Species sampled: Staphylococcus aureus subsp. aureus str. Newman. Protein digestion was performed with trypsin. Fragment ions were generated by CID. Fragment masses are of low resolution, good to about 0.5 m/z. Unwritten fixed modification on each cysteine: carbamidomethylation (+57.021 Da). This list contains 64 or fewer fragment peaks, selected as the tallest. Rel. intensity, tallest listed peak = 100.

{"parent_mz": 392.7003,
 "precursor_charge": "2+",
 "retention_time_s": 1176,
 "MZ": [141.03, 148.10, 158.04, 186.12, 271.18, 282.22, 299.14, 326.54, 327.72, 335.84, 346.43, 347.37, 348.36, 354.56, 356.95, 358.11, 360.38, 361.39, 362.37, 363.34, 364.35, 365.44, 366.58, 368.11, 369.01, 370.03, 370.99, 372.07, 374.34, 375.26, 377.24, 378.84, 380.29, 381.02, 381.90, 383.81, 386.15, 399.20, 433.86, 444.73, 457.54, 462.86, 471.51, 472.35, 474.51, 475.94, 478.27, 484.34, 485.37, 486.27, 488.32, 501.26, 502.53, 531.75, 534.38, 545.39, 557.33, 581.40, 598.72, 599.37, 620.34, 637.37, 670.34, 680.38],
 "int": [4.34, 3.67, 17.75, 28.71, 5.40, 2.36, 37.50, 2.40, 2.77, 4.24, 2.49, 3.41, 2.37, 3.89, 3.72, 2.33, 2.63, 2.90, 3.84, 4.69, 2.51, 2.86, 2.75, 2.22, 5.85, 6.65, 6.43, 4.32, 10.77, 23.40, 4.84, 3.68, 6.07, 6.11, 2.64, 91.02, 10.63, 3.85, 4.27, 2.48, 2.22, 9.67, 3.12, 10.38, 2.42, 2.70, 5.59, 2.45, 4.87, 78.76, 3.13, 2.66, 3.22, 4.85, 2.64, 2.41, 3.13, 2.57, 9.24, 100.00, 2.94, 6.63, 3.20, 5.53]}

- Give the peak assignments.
  148.10 [y1]; 399.20 [y3]; 486.27 [y4]; 599.37 [y5]; 670.34 [y6]; 186.12 [b2]; 299.14 [b3]; 386.15 [b4]; 501.26 [b5]; 637.37 [b6]; 282.22 [b3-NH3]; 620.34 [b6-NH3]; 158.04 [a2]; 271.18 [a3]; 383.81 [parent-H2O^2]

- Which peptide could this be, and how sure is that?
  NALSDK[Label:13C(6)15N(2)]E
Probability: 0.99

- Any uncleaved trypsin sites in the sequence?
  None.